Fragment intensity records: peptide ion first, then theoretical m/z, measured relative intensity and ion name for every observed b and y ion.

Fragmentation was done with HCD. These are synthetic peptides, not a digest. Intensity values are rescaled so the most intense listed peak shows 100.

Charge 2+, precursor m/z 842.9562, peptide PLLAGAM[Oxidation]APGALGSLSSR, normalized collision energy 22
175.119	4	y1
211.144	21	b2
262.151	4	y2
324.228	27	b3
349.183	10	y3
395.265	28	b4
452.287	7	b5
462.267	3	y4
523.324	23	b6
549.299	2	y5
606.321	19	y6
645.827	1	y14++
670.359	23	b7
681.346	12	y15++
719.405	11	y7
737.888	46	y16++
741.396	59	b8
790.442	4	y8
794.430	7	y17++
847.463	4	y9
944.516	100	y10
966.508	6	b11
1015.553	37	y11
1079.592	11	b12
1162.589	27	y12
1223.645	2	b14
1233.626	13	y13
1290.647	43	y14
1336.729	4	b15
1361.684	30	y15
1423.761	1	b16
1474.768	6	y16

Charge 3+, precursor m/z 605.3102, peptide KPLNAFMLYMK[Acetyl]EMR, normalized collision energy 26
175.119	10	y1
303.157	7	y4++
306.159	15	y2
336.197	3	b6++
368.678	23	y5++
401.718	3	b7++
435.202	26	y3
450.209	33	y6++
458.260	3	b8++
506.751	5	y7++
524.319	12	b5
539.791	1	b9++
605.308	91	y4
671.388	40	b6
736.348	100	y5
738.346	1	y11++
754.886	1	b12++
802.428	73	b7
899.411	98	y6
915.512	69	b8
1012.495	24	y7
1078.575	24	b9
1143.536	7	y8
1209.616	5	b10

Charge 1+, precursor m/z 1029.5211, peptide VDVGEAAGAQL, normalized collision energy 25
260.160	12	y2
314.171	2	b3
331.198	3	y3
371.193	5	b4
388.219	5	y4
459.256	33	y5
500.235	11	b5
530.293	31	y6
571.272	34	b6
642.309	59	b7
659.336	4	y7
699.331	41	b8
716.357	13	y8
770.368	100	b9
815.426	10	y9
898.427	68	b10

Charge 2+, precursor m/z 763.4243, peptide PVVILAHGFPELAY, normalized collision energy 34
182.081	100	y1
197.128	55	b2
253.118	44	y2
296.197	31	b3
394.245	8	b8++
409.281	12	b4
467.779	13	b9++
516.305	6	b10++
522.365	10	b5
580.827	24	b11++
592.298	7	y5
593.402	9	b6
730.461	11	b7
739.366	6	y6
787.482	13	b8
934.551	58	b9
1117.568	6	y10
1160.646	49	b11
1230.652	8	y11
1273.730	14	b12

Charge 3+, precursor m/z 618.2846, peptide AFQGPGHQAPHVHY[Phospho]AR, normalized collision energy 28
219.113	16	b2
347.171	8	b3
404.193	4	b4
480.216	9	y7++
489.186	4	y3
515.735	4	y8++
564.770	13	b11++
626.245	23	y4
648.293	9	y10++
676.804	17	y11++
725.330	59	y12++
753.841	100	y13++
894.422	3	b9
959.425	23	y7

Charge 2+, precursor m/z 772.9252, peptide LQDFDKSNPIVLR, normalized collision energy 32
175.119	46	y1
242.150	62	b2
288.203	23	y2
357.177	51	b3
387.271	15	y3
463.793	13	y8++
500.355	6	y4
504.245	6	b4
521.306	7	y9++
594.840	23	y10++
597.408	75	y5
619.272	15	b5
652.354	40	y11++
711.451	40	y6
716.383	16	y12++
798.483	100	y7
834.399	7	b7
926.578	65	y8
948.442	14	b8
1041.605	53	y9
1188.674	28	y10
1303.700	70	y11

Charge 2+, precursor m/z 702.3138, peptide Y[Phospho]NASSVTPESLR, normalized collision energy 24
175.119	4	y1
288.203	2	y2
358.080	50	b2
375.235	6	y3
429.117	50	b3
504.278	2	y4
516.149	17	b4
523.777	1	y10++
580.799	2	y11++
601.330	100	y5
603.181	3	b5
801.446	29	y7
803.297	12	b7
888.479	56	y8
975.511	64	y9
1046.548	31	y10

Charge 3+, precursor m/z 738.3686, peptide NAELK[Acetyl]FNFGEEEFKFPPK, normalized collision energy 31
147.113	15	y1
186.087	45	b2
244.166	24	y2
315.130	33	b3
341.218	100	y3
428.214	5	b4
488.287	19	y4
604.303	6	y10++
616.382	4	y5
677.838	14	y11++
734.859	13	y12++
763.450	11	y6
808.393	38	y13++
892.493	6	y7
893.446	22	y14++
949.988	7	y15++
1014.509	16	y16++
1021.535	6	y8
1150.578	10	y9
1207.599	33	y10
1354.668	15	y11
1468.711	12	y12
1615.779	6	y13

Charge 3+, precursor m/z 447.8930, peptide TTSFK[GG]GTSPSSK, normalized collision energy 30
147.113	11	y1
161.092	4	y3++
203.103	36	b2
209.618	13	y4++
234.145	20	y2
253.134	6	y5++
290.135	5	b3
321.177	12	y3
418.230	68	y4
453.238	28	y8++
505.262	38	y5
526.772	18	y9++
570.288	15	y10++
606.309	17	y6
620.812	3	y11++
663.331	100	y7
905.469	20	y8

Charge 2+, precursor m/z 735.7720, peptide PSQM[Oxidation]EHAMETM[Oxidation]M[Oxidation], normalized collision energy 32
166.053	100	y1
185.092	28	b2
313.089	78	y2
313.151	11	b3
363.647	10	b6++
399.166	24	b7++
414.136	46	y3
460.186	10	b4
464.686	11	b8++
529.208	28	b9++
579.731	27	b10++
589.229	15	b5
653.249	13	b11++
674.219	12	y5
726.288	28	b6
745.257	9	y6
797.325	48	b7
882.315	8	y7
928.365	34	b8
1057.408	51	b9
1158.455	24	b10

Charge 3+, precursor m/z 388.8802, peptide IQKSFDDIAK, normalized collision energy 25
147.113	41	y1
218.150	41	y2
242.150	14	b2
331.234	34	y3
360.190	3	b6++
417.703	14	b7++
446.261	34	y4
462.245	59	y8++
526.275	48	y9++
561.288	41	y5
708.356	21	y6
795.388	100	y7
834.399	17	b7

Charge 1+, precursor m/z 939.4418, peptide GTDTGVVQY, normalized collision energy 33
159.076	15	b2
182.081	4	y1
274.103	29	b3
310.140	35	y2
375.151	29	b4
409.208	19	y3
432.173	47	b5
531.241	100	b6
630.309	25	b7
758.368	5	b8

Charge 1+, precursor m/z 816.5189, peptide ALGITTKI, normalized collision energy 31
185.128	29	b2
242.150	93	b3
260.197	77	y2
355.234	34	b4
361.245	58	y3
456.282	43	b5
462.292	100	y4
557.329	23	b6
575.376	12	y5
632.398	35	y6
685.424	26	b7
745.482	9	y7